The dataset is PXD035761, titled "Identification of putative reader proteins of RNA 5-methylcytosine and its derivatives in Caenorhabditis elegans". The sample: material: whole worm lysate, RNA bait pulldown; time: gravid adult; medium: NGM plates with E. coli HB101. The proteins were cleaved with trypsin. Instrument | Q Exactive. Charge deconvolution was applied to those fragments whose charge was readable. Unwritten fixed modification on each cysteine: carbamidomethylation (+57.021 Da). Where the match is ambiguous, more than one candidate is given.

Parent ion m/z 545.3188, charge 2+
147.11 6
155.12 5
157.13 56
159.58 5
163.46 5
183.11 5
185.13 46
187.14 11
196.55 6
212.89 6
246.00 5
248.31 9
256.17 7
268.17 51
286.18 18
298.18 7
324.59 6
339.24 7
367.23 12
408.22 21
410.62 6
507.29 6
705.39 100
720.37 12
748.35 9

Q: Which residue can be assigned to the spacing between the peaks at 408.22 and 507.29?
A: The gap is 99.07, which matches valine (V), residue mass 99.07.

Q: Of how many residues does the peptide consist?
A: Peptide length = 10 residues.

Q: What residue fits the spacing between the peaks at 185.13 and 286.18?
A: Gap of 101.05 observed, consistent with residue mass 101.05 for threonine (T).

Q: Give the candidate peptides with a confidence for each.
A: ALTVPTVFNK, 0.99

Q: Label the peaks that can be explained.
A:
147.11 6 y(1)
155.12 5 ?
157.13 56 a(2)
159.58 5 ?
163.46 5 ?
183.11 5 ?
185.13 46 b(2)
187.14 11 ?
196.55 6 ?
212.89 6 ?
246.00 5 ?
248.31 9 ?
256.17 7 ?
268.17 51 b(3)-H2O
286.18 18 b(3)
298.18 7 int(TVP)
324.59 6 ?
339.24 7 ?
367.23 12 b(4)-H2O
408.22 21 y(3)
410.62 6 ?
507.29 6 y(4)
705.39 100 y(6)
720.37 12 ?
748.35 9 ?

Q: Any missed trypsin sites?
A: There are none.

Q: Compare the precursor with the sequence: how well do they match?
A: The m/z calculates to 545.3188, so the error is 0.0 ppm.

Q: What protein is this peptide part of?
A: DNA ligase 1 (lig-1, Q27474), residues 129 to 138.